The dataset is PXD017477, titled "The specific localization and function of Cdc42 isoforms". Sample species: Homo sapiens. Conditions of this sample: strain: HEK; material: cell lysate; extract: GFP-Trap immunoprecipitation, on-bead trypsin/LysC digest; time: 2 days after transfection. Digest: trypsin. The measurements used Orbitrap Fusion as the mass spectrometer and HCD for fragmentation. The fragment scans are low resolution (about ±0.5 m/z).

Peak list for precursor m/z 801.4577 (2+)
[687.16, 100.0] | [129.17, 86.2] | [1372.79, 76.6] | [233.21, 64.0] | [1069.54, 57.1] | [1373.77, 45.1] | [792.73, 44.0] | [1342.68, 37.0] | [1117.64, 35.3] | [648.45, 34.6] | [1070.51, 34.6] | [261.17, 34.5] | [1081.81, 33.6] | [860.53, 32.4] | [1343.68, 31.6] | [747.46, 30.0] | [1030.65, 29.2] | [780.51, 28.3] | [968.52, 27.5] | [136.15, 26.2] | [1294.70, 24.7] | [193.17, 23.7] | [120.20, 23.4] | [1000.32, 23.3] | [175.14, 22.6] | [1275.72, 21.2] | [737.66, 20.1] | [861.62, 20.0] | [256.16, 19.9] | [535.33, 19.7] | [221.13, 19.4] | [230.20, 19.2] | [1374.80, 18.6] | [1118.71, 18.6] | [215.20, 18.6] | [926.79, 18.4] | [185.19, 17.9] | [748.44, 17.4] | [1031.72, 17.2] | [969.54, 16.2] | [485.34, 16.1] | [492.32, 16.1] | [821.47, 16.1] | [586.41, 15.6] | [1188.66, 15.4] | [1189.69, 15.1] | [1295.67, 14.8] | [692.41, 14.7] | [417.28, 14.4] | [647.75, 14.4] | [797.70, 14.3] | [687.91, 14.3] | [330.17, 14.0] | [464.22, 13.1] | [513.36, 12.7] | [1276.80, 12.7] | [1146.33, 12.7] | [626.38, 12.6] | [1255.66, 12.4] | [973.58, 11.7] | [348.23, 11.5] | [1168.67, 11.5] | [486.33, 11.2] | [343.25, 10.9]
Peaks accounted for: 687.16: y14++ | 1372.79: y14 | 1373.77: y14 iso1 | 792.73: p-H2O++ | 1117.64: y11 | 648.45: y6 | 860.53: y8 | 747.46: y7 | 1030.65: y10 | 175.14: y1 | 1275.72: y13 | 737.66: y15++ | 861.62: y8 iso1 | 535.33: y5 | 230.20: b2 | 1118.71: y11 iso1 | 748.44: y7 iso1 | 1031.72: y10 iso1 | 485.34: b5 | 1188.66: y12 | 464.22: y4 | 1276.80: y13 iso1 | 973.58: y9
Suggested sequence: KTPSASGLLVLASAMR
Match confidence: 99%
Chemical formula: C69H124N20O21S
Theoretical neutral mass: 1600.8971 Da
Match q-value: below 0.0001
Order not fixed by the main ion series: S13-M15